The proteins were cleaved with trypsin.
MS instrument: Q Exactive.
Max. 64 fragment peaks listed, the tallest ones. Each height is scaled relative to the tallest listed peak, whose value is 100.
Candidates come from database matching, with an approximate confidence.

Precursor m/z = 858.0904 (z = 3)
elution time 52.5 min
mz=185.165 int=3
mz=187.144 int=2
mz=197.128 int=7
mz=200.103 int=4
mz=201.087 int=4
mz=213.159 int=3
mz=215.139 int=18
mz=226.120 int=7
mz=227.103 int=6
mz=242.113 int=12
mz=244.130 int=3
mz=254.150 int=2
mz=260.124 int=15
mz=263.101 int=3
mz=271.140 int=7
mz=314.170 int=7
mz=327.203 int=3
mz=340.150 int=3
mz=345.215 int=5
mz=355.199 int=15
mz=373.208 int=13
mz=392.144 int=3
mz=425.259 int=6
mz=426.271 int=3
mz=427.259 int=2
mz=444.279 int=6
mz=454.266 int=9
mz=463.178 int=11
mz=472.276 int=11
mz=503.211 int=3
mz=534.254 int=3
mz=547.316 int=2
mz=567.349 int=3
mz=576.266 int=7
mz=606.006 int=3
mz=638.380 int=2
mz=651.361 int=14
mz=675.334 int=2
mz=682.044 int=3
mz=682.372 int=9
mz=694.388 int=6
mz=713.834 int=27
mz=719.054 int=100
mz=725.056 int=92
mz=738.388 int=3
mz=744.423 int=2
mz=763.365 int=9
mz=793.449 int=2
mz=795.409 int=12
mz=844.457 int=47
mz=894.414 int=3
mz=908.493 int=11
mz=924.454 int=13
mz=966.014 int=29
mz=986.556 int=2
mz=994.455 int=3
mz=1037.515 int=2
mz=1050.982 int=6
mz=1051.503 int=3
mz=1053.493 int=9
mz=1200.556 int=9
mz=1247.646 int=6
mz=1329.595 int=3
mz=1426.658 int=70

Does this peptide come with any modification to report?
None to report.

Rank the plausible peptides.
TGTLVLAEFDVPEFEEGSPEHLR
Certainty: 99%

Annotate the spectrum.
1426.658 = y12, 713.834 = y12 2+, 260.124 = b3, 355.199 = b4-H2O, 651.361 = y5, 924.454 = y8, 373.208 = b4, 242.113 = b3-H2O, 795.409 = y7, 463.178 = int(AEFD), 472.276 = b5, 1200.556 = y10, 763.365 = y13 2+, 1053.493 = y9, 454.266 = b5-H2O, 314.170 = int(LAE), 1050.982 = y18 2+, 444.279 = a5, 425.259 = y3, 345.215 = a4, 994.455 = y17 2+, 567.349 = b6-H2O, 894.414 = y15 2+, 503.211 = int(PEFE), 738.388 = y6, 1329.595 = y11, 392.144 = int(EFD), 638.380 = b7-H2O

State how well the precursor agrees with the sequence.
Theory gives m/z 858.0904; the error is then 0.0 ppm.

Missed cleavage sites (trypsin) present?
Missed cleavages: none.

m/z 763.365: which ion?
That peak, m/z 763.365, is y13 2+: the last 13 residues (VPEFEEGSPEHLR), charge 2+.

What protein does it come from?
Methyltransferase domain-containing protein (RAM_47910, A0A9R0PDF1), residues 182 to 204.